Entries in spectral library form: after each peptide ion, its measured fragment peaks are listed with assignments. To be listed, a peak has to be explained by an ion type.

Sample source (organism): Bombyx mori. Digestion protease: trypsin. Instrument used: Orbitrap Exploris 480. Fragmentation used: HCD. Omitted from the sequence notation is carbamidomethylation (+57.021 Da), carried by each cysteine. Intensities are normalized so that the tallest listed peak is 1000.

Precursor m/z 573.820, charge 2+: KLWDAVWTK
	129.103 1000 "y1-H2O"
	130.087 184 "y1-NH3"
	147.113 290 "y1"
	159.092 322 "Imm-W"
	242.188 64 "b2"
	248.161 146 "y2"
	373.151 119 "WDA internal"
	434.241 228 "y3"
	472.220 92 "WDAV internal"
	604.348 101 "y5"
	713.403 66 "b6"
	719.375 98 "y6"
	905.454 226 "y7"
	1018.538 98 "y8"
Confidence: confident

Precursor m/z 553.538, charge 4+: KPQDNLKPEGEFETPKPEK
	199.108 461 "TP internal"
	226.118 203 "b4-H2O++"
	226.154 614 "b2"
	227.103 542 "PE internal"
	244.092 161 "QD internal"
	276.157 121 "y2"
	284.125 150 "PEG internal"
	299.683 154 "y5++"
	341.149 119 "PQD internal"
	355.199 147 "y3-H2O"
	373.209 1000 "y3"
	413.167 273 "PEGE internal"
	455.189 130 "PQDN internal"
	463.236 135 "y12+++"
	501.305 112 "y4"
	566.259 118 "b5-NH3"
	568.275 168 "PQDNL internal"
	583.285 160 "b5"
	598.358 534 "y5"
	618.815 242 "b11++"
	668.374 165 "a6"
	678.355 151 "b6-H2O"
	679.345 223 "b6-NH3"
	692.353 136 "b12++"
	694.343 347 "y12++"
	696.370 557 "b6"
	699.405 243 "y6"
	824.466 202 "b7"
	828.446 136 "y7"
	975.515 165 "y8"
	993.495 138 "y17++"
	1161.586 191 "y10"
Confidence: confident

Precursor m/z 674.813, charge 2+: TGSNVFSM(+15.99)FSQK
	147.113 377 "y1"
	159.077 506 "b2"
	202.083 334 "SN internal"
	216.098 118 "SQ internal"
	228.099 102 "b3-H2O"
	246.107 137 "b3"
	258.144 153 "y2-NH3"
	342.142 225 "b4-H2O"
	343.125 158 "b4-NH3"
	360.152 251 "b4"
	362.205 283 "y3"
	382.145 104 "FSM(+15.99) internal"
	431.228 171 "a5"
	442.196 145 "b5-NH3"
	459.223 189 "b5"
	509.276 225 "y4"
	656.316 195 "y5"
	679.342 333 "y6-CH4SO"
	743.342 521 "y6"
	826.412 842 "y7-CH4SO"
	890.410 1000 "y7"
	925.486 193 "y8-CH4SO"
	989.483 214 "y8"
Confidence: confident

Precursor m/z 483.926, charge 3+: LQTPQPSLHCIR
	175.119 222 "y1"
	185.092 65 "PS internal"
	198.124 107 "PQ-CO internal"
	225.124 138 "b2-NH3"
	226.119 336 "PQ internal"
	242.150 279 "b2"
	293.151 65 "y4++"
	369.865 58 "y9+++"
	441.735 244 "y7++"
	448.235 123 "y3"
	496.761 131 "y8-H2O++"
	497.255 190 "y8-NH3++"
	554.294 94 "y9++"
	585.295 171 "y4"
	698.378 59 "y5"
	785.410 124 "y6"
	865.438 54 "y7-NH3"
	882.464 1000 "y7"
	1010.525 110 "y8"
	1107.570 75 "y9"
Confidence: confident

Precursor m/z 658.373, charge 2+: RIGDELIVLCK
	147.113 724 "y1"
	274.123 125 "LC internal"
	289.132 153 "y2-H2O"
	290.117 101 "y2-NH3"
	307.145 1000 "y2"
	399.231 121 "b7++"
	420.229 348 "y3"
	442.242 248 "b4"
	519.300 139 "y4"
	571.290 162 "b5"
	649.368 184 "precursor-H2O++"
	649.863 198 "precursor-NH3++"
	684.370 525 "b6"
	769.460 257 "a7"
	797.455 924 "b7"
	868.530 400 "a8"
	896.523 962 "b8"
	981.613 478 "a9"
	1009.608 633 "b9"
	1141.644 142 "a10"
	1169.637 135 "b10"
Confidence: confident